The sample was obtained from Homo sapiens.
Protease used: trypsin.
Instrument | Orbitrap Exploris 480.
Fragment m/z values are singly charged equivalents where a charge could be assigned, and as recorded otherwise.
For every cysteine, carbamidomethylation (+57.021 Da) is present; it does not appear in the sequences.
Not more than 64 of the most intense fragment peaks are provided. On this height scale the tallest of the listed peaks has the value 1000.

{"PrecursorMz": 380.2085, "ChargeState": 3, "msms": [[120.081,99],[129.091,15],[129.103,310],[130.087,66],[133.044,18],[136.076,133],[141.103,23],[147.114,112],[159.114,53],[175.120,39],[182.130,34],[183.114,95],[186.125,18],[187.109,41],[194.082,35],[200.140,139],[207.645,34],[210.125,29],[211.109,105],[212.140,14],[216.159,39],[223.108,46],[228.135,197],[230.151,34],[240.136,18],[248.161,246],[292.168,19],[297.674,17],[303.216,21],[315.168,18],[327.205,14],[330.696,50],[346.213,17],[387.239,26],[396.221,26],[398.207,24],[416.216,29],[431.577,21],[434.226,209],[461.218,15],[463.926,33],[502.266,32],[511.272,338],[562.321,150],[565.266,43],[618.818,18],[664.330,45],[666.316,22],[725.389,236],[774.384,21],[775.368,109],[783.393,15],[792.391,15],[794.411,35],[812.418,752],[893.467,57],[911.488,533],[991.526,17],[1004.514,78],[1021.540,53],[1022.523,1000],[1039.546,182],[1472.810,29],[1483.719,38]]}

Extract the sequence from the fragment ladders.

Converting the precursor at m/z 380.2085 (3+) to neutral mass gives 1137.604 Da.

Stepping through the y ions from the C-terminus, beginning from water plus a proton (19.018):
y1 147.114: +128.096 = K
y2 248.161: +101.047 = T
y? 434.226: +186.065 = a gap consistent with W, or A + D, or E + G
y? 562.321: +128.095 = K
y? 725.389: +163.068 = Y
y? 812.418: +87.029 = S
y? 911.488: +99.070 = V
y? 1039.546: +128.058 = Q
Beyond the last y ion, up to the whole peptide (MH+): 99.06 = V

In the b series, reading runs from the N-terminus and begins at a proton (1.007):
b2 228.135: +227.128 = a gap consistent with A + R, or L/I + N, or Q + V
b3 327.205: +99.070 = V

That gives VQVSYK<186.065>TK; these steps do not settle the rest.

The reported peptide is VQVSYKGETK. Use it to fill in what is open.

186.065 Da is GE, whose residues add up to 186.064.
Total: 1137.603 Da calculated, 1137.604 Da from the precursor.

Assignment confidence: 99%
Matched peaks:
- 147.114: y(1)+
- 248.161: y(2)+
- 434.226: y(4)+
- 562.321: y(5)+
- 725.389: y(6)+
- 812.418: y(7)+
- 911.488: y(8)+
- 1039.546: y(9)+
- 228.135: b(2)+
- 327.205: b(3)+
- 129.103: y(1)-H2O+
- 130.087: y(1)-NH3+
- 230.151: y(2)-H2O+
- 416.216: y(4)-H2O+
- 794.411: y(7)-H2O+
- 1021.540: y(9)-H2O+
- 1022.523: y(9)-NH3+
- 511.272: y(9)-H2O++
- 210.125: b(2)-H2O+
- 211.109: b(2)-NH3+
- 200.140: a(2)+
- 159.114: internal VS-CO
- 186.125: internal KG
- 187.109: internal VS
- 292.168: internal YK
- 315.168: internal QVS
- 136.076: imm Y